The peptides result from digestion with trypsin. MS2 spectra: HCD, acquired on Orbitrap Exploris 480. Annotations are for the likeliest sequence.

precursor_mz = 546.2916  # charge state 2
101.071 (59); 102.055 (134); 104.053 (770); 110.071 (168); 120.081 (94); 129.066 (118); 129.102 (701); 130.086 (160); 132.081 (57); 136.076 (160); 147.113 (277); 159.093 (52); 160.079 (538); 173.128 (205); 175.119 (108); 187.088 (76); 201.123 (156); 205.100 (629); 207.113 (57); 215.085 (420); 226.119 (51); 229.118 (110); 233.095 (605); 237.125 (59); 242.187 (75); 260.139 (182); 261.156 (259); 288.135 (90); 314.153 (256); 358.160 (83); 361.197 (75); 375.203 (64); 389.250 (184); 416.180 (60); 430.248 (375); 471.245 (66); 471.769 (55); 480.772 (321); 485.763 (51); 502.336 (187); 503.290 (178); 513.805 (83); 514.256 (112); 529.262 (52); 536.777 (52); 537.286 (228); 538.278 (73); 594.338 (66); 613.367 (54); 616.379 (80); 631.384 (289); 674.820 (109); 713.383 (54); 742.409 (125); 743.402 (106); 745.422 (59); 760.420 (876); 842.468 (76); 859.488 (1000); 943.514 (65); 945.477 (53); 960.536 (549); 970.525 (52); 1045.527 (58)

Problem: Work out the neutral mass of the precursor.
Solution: 1090.569 Da, from (m/z − 1.00728) × 2.

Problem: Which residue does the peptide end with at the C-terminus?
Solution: Lysine, written K.

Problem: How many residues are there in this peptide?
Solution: It has 9 residues.

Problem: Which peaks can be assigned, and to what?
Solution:
102.055 immonium E
104.053 immonium M
129.102 y1-H2O
130.086 y1-NH3
147.113 y1
173.128 int. TV-CO
201.123 int. TV
205.100 a2
215.085 b2-H2O
229.118 int. VE
233.095 b2
242.187 int. LK
261.156 y2
314.153 b3-H2O
358.160 int. VEE
389.250 y3
430.248 y7++
471.245 int. VEEL
471.769 y8-H2O++
480.772 y8++
502.336 y4
537.286 precursor-H2O++
613.367 y5-H2O
631.384 y5
742.409 y6-H2O
760.420 y6
842.468 y7-NH3
859.488 y7
943.514 y8-NH3
945.477 b8
960.536 y8

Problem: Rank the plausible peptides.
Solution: MTVEELKNK (99%)

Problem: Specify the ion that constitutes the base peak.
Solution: m/z: 859.488 | Ion: y7 | Description: the last 7 residues (VEELKNK), charge 1+

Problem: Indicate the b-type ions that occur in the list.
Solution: b2 and b8.

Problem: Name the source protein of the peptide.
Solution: Multifunctional fusion protein (bioA, A0A6N2W756, Bacteroides intestinalis), residues 1 to 9; the same sequence is also encoded elsewhere (other genes: 1).